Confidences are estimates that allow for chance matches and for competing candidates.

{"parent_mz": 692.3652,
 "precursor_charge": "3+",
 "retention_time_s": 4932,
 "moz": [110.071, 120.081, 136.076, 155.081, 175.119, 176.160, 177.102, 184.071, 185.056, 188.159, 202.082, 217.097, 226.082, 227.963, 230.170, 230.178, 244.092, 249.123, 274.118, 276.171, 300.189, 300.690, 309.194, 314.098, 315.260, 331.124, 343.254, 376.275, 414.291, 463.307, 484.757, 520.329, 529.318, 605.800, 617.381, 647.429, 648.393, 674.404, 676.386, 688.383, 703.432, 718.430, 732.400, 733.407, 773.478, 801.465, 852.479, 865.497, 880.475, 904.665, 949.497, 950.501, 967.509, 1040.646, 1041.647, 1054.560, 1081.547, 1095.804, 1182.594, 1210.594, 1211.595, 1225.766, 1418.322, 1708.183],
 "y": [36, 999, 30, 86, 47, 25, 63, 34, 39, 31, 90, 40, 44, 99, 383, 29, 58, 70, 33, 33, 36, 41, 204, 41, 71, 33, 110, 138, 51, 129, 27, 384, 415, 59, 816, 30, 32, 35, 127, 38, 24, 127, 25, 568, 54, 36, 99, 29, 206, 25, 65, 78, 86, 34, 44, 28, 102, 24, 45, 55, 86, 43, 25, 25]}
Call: (tmt)-IADFGFSNEFTPGSK(tmt)
Confidence: 0.99
Calculated monoisotopic mass: 2074.0777 Da; Precursor error: -1.9 ppm; Neutral mass: 2074.074 Da
Ion assignments: 120.08 = F immonium, 155.08 = internal PG, 184.07 = internal SN-H2O, 202.08 = internal SN, 226.08 = internal NE-H2O, 230.17 = cleaved tag, 244.09 = internal NE, 249.12 = internal FT, 300.19 = y4-H2O(2+), 309.19 = y4(2+), 315.26 = a1, 331.12 = internal SNE, 343.25 = b1, 376.28 = y1, 414.29 = b2, 463.31 = y2, 520.33 = y3, 529.32 = b3, 617.38 = y4, 648.39 = a4, 676.39 = b4, 718.43 = y5, 733.41 = b5, 852.48 = a6, 865.50 = y6, 880.48 = b6, 949.50 = b7-H2O, 967.51 = b7, 1081.55 = b8, 1182.59 = a9, 1210.59 = b9

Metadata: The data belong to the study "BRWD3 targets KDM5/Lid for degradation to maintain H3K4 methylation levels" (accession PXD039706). Species: Drosophila melanogaster. Conditions of this sample: material: embryos; time: 18-24 h after egg laying; extract: anti-HA immunoprecipitation; mixed conditions: BRWD3-HA IP and Oregon-R control IP, 3 replicates each. Protein cleavage by trypsin. Spectra were recorded on Orbitrap Fusion using HCD fragmentation.